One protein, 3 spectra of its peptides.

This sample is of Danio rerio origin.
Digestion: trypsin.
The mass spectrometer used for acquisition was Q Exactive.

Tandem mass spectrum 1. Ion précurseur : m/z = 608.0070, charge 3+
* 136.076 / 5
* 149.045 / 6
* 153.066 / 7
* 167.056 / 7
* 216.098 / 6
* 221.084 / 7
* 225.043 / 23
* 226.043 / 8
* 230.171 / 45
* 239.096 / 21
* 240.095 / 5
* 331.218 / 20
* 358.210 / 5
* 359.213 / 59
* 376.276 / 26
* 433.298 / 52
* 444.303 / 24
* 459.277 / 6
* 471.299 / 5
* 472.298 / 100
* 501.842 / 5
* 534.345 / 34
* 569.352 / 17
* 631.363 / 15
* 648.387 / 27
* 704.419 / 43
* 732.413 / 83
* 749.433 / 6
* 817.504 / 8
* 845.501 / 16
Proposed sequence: (tmt)-EIPYIGGNTNTGK(tmt)
Assignment confidence: very high, 99%
Interpreted peaks: imm. Y (136.08), internal NT (216.10), tag ion (230.17), a1 (331.22), b1 (359.21), y1 (376.28), y2 (433.30), a2 (444.30), b2 (472.30), y3 (534.35), b3 (569.35), y4-NH3 (631.36), y4 (648.39), a4 (704.42), b4 (732.41), y5 (749.43), a5 (817.50), b5 (845.50)

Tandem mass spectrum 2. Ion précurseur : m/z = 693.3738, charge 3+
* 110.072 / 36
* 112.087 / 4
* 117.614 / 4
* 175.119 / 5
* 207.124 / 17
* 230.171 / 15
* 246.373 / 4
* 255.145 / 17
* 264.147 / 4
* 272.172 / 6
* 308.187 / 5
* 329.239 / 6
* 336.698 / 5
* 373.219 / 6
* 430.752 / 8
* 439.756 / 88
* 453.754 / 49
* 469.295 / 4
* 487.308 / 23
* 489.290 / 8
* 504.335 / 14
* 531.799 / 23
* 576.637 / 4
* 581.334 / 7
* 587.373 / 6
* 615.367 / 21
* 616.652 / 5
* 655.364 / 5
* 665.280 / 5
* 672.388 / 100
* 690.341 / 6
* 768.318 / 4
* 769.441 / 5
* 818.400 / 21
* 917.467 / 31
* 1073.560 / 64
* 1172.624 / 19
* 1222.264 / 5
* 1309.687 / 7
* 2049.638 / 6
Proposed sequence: (tmt)-VGTQGPHVGVVQTSETPR
Assignment confidence: very high, 99%
Interpreted peaks: imm. H (110.07), imm. R-NH3 (112.09), y1 (175.12), tag ion (230.17), y2-NH3 (255.15), y2 (272.17), b1 (329.24), y3 (373.22), b7++ (453.75), b3-H2O (469.30), b3 (487.31), b9++ (531.80), b10++ (581.33), a4 (587.37), b4 (615.37), b5-NH3 (655.36), b5 (672.39), y6 (690.34), b6 (769.44), y7 (818.40), y8 (917.47), y10 (1073.56), y11 (1172.62), y12 (1309.69)

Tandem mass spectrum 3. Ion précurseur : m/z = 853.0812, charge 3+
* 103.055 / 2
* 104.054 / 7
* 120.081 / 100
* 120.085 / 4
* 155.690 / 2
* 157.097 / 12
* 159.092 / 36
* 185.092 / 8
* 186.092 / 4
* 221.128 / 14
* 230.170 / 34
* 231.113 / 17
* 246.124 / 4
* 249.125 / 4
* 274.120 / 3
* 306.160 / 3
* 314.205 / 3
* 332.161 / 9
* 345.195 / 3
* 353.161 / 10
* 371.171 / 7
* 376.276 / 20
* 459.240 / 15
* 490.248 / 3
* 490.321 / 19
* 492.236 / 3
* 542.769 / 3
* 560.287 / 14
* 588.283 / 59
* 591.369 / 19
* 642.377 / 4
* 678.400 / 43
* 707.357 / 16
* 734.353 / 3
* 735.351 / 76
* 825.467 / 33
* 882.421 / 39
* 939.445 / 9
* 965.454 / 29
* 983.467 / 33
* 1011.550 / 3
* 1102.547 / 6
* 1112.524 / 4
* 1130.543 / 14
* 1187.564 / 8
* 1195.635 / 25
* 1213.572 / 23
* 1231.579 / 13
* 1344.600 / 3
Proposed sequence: (tmt)-DNEFFTFTMPSWFSTNK(tmt)
Assignment confidence: very high, 99%
Interpreted peaks: imm. M (104.05), imm. F (120.08), internal PS-CO (157.10), imm. W (159.09), internal PS (185.09), internal FT-CO (221.13), tag ion (230.17), internal FT-H2O (231.11), internal SW-CO (246.12), internal FT (249.13), internal SW (274.12), b1 (345.20), internal PSW-H2O (353.16), internal PSW (371.17), y1 (376.28), b2 (459.24), y2 (490.32), a3 (560.29), b3 (588.28), y3 (591.37), y4 (678.40), a4 (707.36), b4 (735.35), y5 (825.47), b5 (882.42), b6-H2O (965.45), b6 (983.47), y6 (1011.55), a7 (1102.55), b7-H2O (1112.52), b7 (1130.54), y8 (1195.64), b8-H2O (1213.57), b8 (1231.58), b9-H2O (1344.60)

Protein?
Cochlin isoform X1 (coch, A0AC58HMA5).

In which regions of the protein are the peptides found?
VGTQGPHVGVVQTSETPR (202-219), EIPYIGGNTNTGK (239-251), DNEFFTFTMPSWFSTNK (330-346).

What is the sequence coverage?
The covered part amounts to 48 of 553 residues (9%).